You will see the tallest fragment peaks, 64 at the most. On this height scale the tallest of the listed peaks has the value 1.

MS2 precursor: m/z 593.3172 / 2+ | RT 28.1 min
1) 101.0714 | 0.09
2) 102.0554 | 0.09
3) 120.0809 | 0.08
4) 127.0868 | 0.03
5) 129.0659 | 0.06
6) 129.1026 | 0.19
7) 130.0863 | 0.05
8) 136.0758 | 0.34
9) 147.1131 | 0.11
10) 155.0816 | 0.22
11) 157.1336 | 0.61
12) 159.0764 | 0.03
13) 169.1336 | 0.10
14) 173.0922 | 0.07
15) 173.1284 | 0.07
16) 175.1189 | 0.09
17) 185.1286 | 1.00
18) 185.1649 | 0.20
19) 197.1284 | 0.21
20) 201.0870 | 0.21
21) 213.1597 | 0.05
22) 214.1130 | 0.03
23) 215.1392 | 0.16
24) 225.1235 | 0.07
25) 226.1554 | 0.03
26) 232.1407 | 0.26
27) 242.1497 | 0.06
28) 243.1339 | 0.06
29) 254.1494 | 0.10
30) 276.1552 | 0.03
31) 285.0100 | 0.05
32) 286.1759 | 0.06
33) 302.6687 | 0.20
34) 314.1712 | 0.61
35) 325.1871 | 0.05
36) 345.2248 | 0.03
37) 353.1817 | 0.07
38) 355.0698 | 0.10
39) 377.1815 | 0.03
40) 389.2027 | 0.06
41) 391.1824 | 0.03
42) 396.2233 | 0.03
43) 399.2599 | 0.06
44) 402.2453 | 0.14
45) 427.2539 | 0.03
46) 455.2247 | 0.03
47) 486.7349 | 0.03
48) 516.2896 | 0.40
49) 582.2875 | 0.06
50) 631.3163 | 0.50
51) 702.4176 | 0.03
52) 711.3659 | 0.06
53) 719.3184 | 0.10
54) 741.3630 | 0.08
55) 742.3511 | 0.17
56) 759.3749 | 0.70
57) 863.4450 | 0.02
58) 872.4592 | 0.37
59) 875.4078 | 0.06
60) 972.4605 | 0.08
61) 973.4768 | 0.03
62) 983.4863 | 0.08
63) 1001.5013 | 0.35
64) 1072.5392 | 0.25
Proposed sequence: IAEIQDNGIGR
P(correct): 99%
Lower-ranked matches: n/a
Formula: C49H84N16O18; Calculated mass: 1184.6149 Da; Precursor error: +4.1 ppm; Intensity explained: 69%; Cleavages seen: 10 of 10; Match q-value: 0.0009; Neutral mass: 1184.620 Da; Residues the ladder does not order: none
Peak identities: 101.0714 Imm-Q, 102.0554 Imm-E, 157.1336 a2, 173.0922 int. AE-CO, 175.1189 y1, 185.1286 b2, 201.0870 int. AE, 215.1392 int. EI-CO, 225.1235 int. EI-H2O, 232.1407 y2, 242.1497 int. IQ, 243.1339 int. EI, 286.1759 a3, 314.1712 b3, 345.2248 y3, 399.2599 a4, 402.2453 y4, 427.2539 b4, 516.2896 y5, 631.3163 y6, 741.3630 y7-H2O, 742.3511 y7-NH3, 759.3749 y7, 872.4592 y8, 983.4863 y9-H2O, 1001.5013 y9, 1072.5392 y10

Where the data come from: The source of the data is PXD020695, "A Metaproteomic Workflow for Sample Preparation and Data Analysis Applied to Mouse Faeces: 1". Methodological study of metaproteomics on mouse faeces, assessing sample preparation (with or without low speed centrifugation to remove debris) and data analysis strategies such as metagenome-derived versus single-organism databases and one- versus two-step searches. Metaproteome results are compared with metagenome taxonomy and function. Digested with trypsin. Mass spectrometer: Q Exactive HF. Fragmentation method: HCD.